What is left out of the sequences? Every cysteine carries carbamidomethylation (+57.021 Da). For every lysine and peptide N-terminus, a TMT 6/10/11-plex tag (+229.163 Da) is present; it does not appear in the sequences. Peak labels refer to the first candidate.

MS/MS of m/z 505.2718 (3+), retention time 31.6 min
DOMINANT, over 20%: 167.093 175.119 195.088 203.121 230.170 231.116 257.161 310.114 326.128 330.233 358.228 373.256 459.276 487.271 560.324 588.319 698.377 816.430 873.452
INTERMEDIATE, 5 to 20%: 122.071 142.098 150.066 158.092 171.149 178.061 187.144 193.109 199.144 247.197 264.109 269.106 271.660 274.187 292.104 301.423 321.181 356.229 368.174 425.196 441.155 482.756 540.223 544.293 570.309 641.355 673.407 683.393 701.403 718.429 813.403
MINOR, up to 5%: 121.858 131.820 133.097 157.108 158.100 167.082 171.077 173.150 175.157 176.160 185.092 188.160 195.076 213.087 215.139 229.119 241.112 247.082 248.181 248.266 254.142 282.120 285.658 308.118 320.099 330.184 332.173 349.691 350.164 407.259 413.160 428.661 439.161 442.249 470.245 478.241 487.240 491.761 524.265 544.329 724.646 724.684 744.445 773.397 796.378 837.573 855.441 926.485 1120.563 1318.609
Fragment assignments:
157.11  y1-H2O
158.09  y1-NH3
167.09  int. GH-CO
171.15  int. VV-CO
175.12  y1
187.14  int. TL-CO
195.09  int. GH
199.14  int. VV
203.12  int. MV-CO
215.14  int. TL
229.12  int. LD
230.17  whole tag
231.12  int. MV
241.11  int. HM-CO
257.16  y2-NH3
269.11  int. HM
274.19  y2
310.11  int. DGH
321.18  y5(2+)
326.13  int. GHM
330.18  int. MVV
330.23  a1
349.69  y6(2+)
356.23  y3-NH3
358.23  b1
368.17  int. HMV
373.26  y3
425.20  int. GHMV
441.16  int. DGHM
459.28  a2
470.25  b2-NH3
487.27  b2
560.32  a3
570.31  b3-H2O
588.32  b3
641.36  y5
673.41  a4
683.39  b4-H2O
698.38  y6
701.40  b4
796.38  y7-NH3
813.40  y7
816.43  b5
855.44  b6-H2O
873.45  b6
926.49  y8
Peptide candidates: {"QETLDGHMVVR": "99%"}
Intensity explained: 81%; Bond coverage: 9 of 10; Order not fixed by the main ion series: H7-M8

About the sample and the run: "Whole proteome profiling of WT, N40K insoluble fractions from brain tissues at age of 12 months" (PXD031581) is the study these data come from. Origin (species): Mus musculus. Conditions of this sample: run type: fraction series; material: hippocampus; time: 12 months of age; extract: RIPA-insoluble fraction (8 M urea, 2% SDS); tmt mix: wild type and N40K transgenic; fraction: 29. Digestion protease: trypsin. Instrument: Q Exactive HF, HCD.